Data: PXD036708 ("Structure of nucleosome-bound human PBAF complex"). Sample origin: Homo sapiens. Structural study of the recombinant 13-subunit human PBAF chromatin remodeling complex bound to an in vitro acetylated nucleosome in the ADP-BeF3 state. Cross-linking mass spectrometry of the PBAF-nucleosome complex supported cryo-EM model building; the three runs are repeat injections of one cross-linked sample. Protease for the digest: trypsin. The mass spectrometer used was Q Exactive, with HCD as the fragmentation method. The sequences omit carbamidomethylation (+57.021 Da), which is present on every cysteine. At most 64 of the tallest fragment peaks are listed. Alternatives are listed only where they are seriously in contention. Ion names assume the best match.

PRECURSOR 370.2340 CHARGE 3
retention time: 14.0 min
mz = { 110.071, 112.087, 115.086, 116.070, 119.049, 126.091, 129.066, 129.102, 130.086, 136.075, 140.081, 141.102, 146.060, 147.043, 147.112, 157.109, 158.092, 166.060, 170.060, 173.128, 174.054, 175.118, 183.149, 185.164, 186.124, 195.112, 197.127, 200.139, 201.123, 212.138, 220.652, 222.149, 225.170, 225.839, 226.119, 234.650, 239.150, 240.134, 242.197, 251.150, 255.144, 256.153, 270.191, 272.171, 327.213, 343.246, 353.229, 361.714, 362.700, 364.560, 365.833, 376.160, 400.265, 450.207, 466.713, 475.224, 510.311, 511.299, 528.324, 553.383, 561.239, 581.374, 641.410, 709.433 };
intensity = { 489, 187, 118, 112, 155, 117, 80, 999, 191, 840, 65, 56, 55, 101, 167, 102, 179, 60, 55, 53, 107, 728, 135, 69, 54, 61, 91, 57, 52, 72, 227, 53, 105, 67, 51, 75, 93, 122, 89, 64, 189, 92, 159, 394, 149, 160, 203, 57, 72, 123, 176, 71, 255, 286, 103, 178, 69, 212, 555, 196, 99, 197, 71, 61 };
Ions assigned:
| m/z | ion |
|---|---|
| 112.087 | imm(R-NH3) |
| 157.109 | y1-H2O |
| 158.092 | y1-NH3 |
| 175.118 | y1 |
| 186.124 | b3(2+) |
| 234.650 | b4(2+) |
| 242.197 | a2 |
| 255.144 | y2-NH3 |
| 256.153 | y4-NH3(2+) |
| 270.191 | b2 |
| 272.171 | y2 |
| 343.246 | a3 |
| 353.229 | b3-H2O |
| 364.560 | prec-NH3(3+) |
| 400.265 | y3 |
| 510.311 | y4-H2O |
| 511.299 | y4-NH3 |
| 528.324 | y4 |
| 553.383 | a5 |
| 581.374 | b5 |
| 641.410 | y5 |
| 709.433 | b6 |
Rank 1: RITPIQKPR, high
Formula: C49H89N17O12
Theoretical neutral mass: 1107.6877 Da
Matched intensity: 41%
From protein: SWI/SNF-related matrix-associated actin-dependent regulator of chromatin subfamily A member 4 (SMARCA4, P51532)
Protein positions: 351-359
Protein's organism: Homo sapiens
Observed mass: 1107.680 Da
Termini: one end was not made by the enzyme
Order not shown by the fragments: R1-I2